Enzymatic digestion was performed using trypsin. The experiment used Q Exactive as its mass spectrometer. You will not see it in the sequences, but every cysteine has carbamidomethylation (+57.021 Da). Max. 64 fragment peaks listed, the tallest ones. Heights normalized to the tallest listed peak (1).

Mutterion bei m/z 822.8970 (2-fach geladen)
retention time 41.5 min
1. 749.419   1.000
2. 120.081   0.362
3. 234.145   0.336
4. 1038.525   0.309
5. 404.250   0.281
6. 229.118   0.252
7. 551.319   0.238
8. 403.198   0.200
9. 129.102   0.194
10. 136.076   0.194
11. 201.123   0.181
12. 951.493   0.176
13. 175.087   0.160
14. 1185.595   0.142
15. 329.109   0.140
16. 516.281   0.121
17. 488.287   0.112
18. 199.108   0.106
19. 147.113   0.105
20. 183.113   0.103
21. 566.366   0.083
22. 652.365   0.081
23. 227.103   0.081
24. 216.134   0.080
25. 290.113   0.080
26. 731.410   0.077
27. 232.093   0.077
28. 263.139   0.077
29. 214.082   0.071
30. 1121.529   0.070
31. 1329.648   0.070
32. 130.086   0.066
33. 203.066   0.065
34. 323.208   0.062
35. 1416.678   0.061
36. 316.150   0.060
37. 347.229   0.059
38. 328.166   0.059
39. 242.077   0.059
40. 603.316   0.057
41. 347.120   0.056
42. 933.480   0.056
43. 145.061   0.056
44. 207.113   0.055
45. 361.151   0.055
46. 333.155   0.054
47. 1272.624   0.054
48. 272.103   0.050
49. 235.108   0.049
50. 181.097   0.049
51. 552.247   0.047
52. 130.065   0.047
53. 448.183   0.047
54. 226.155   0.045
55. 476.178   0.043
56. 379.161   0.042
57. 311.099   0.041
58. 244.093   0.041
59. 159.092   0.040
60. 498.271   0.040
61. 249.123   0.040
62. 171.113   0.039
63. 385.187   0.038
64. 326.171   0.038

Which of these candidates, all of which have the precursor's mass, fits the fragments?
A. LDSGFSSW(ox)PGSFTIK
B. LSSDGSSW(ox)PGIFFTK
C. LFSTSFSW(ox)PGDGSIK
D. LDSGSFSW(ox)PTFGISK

Answer: D
The number of matched b and y ions is 10 for A, 3 for B, 3 for C and 15 for D.

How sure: fairly confident, 90%
Fragment ions:
749.419,y7
120.081,immonium F
234.145,y2
1038.525,y9
404.250,y4
229.118,b2
551.319,y5
403.198,int PTFG
129.102,y1-H2O
201.123,a2
951.493,y8
1185.595,y10
516.281,int PTFGI
199.108,int PT
147.113,y1
652.365,y6
216.134,y2-H2O
290.113,int SW(ox)
731.410,y7-H2O
232.093,int SGS
214.082,int SGS-H2O
1329.648,y12
130.086,y1-NH3
203.066,int DS
1416.678,y13
316.150,b3
347.229,y3
603.316,int PTFGIS
347.120,int DSGS
933.480,y8-H2O
145.061,int SG
207.113,int SF-CO
1272.624,y11
272.103,int SW(ox)-H2O
235.108,int SF
181.097,int PT-H2O
379.161,int SGSF
159.092,immonium W
249.123,int TF
171.113,int GI